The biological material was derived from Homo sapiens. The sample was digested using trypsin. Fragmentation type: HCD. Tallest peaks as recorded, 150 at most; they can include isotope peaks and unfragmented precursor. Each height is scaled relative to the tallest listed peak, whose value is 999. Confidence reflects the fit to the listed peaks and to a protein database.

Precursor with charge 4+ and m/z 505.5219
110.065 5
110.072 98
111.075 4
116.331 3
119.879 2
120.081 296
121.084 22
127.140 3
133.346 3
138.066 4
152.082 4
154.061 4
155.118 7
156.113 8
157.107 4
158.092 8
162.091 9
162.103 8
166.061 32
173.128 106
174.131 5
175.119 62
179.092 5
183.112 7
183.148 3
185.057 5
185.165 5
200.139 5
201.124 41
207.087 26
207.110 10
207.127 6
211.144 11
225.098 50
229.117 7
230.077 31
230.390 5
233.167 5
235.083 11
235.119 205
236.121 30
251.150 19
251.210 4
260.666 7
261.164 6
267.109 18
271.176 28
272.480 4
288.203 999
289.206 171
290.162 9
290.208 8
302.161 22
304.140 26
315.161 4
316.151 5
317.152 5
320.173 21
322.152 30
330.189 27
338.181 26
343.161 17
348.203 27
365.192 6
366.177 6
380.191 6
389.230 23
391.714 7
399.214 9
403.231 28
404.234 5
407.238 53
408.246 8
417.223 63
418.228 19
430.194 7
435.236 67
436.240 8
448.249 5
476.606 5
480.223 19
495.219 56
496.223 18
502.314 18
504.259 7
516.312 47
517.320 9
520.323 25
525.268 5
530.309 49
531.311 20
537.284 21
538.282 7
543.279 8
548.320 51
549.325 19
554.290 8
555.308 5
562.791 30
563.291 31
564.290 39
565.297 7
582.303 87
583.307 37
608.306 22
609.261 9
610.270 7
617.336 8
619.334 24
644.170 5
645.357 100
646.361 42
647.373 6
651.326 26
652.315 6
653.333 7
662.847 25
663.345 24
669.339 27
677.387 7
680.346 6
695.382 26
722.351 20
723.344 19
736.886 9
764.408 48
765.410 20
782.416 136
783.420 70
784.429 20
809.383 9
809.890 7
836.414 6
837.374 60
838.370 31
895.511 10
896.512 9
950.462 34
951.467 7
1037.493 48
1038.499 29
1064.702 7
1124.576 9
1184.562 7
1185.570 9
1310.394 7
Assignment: IPHSIFSLN(deam)NLHELDLR
Confidence: 0.55
Other contenders: IPHSIFSLNN(deam)LHELDLR [0.45]
Same sequence; the site is what is uncertain.
From protein: Volume-regulated anion channel subunit LRRC8B (LRRC8B, Q6P9F7); Measured neutral mass: 2018.058 Da
Fragment matches, taking the likeliest candidate:
ion	m/z
imm H	110.07
imm H 13C	111.08
imm F	120.08
imm F 13C	121.08
y1-H2O	157.11
y1-NH3	158.09
int SI-CO	173.13
int SI-CO 13C	174.13
y1	175.12
int SI-H2O	183.11
a2	183.15
int SI	201.12
int HS-H2O	207.09
b2	211.14
int HS	225.10
int LN(deam)	229.12
int N(deam)N	230.08
int PH	235.12
int PH 13C	236.12
int LH	251.15
int HE	267.11
y2-NH3	271.18
y2	288.20
y2 13C	289.21
y2 13C2	290.21
int PHS-H2O	304.14
int SLN(deam)	316.15
int HSI-H2O	320.17
int PHS	322.15
b3-H2O	330.19
int HSI	338.18
int LN(deam)N	343.16
b3	348.20
int NLH	365.19
int LHE	380.19
b7 2+	391.71
y3	403.23
y3 13C	404.23
a4	407.24
a4 13C	408.25
b4-H2O	417.22
b4-H2O 13C	418.23
int SLN(deam)N	430.19
b4	435.24
b4 13C	436.24
int N(deam)NLH	480.22
int HELD	495.22
int HELD 13C	496.22
y4	516.31
y4 13C	517.32
a5	520.32
b5-H2O	530.31
b5-H2O 13C	531.31
b5	548.32
b5 13C	549.33
b10 2+	562.79
b10 2+ 13C	563.29
int PHSIF	582.30
int PHSIF 13C	583.31
b11 2+	619.33
y5	645.36
y5 13C	646.36
y11 2+	662.85
y11 2+ 13C	663.35
int PHSIFS	669.34
b6	695.38
b7-H2O	764.41
b7-H2O 13C	765.41
b7	782.42
b7 13C	783.42
b7 13C2	784.43
b8	895.51
b8 13C	896.51
b10	1124.58